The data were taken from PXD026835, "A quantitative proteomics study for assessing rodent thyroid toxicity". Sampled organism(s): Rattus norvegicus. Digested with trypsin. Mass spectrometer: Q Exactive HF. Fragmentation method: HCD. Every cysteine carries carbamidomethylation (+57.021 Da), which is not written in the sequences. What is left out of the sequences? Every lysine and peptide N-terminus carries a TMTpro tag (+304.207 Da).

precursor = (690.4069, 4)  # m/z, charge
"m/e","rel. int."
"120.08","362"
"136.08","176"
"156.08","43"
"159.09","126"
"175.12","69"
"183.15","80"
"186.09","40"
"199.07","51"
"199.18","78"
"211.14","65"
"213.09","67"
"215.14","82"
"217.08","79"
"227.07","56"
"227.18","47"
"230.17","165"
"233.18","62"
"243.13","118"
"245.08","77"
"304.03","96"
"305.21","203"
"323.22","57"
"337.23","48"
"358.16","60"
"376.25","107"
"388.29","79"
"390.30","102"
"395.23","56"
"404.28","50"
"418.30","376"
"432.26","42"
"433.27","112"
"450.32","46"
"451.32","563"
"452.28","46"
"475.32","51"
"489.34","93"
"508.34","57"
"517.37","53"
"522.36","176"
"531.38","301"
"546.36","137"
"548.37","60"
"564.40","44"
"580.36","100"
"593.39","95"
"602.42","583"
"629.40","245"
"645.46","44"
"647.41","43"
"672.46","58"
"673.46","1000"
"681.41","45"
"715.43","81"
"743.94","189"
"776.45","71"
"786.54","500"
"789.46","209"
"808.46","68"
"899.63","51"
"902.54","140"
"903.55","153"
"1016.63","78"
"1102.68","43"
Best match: LLAALLEDEGGN(deam)GRPLLQAAK, secure
Chemical formula: C110[13C]14H210N28[15N]4O37
Monoisotopic mass: 2757.5886 Da
Error: +3.6 ppm
Backbone bonds with an ion: 13 of 20
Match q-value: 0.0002
Measured neutral mass: 2757.598 Da
What each peak is: b4 673.46, b3 602.42, y1 451.32, b5 786.54, b1 418.30, b2 531.38, y9++ 629.40, whole tag 305.21, y12++ 743.94, y2 522.36, internal-LE 243.13, a1 390.30, y3 593.39, internal-LE-CO 215.14, y11++ 715.43, internal-PL-CO 183.15, internal-ED-CO 217.08, internal-LL-CO 199.18, internal-ED 245.08, y13++ 808.46, internal-PL 211.14, internal-LED 358.16, internal-ED-H2O 227.07, b6 899.63, internal-LL 227.18, internal-PLLQ 452.28, a4 645.46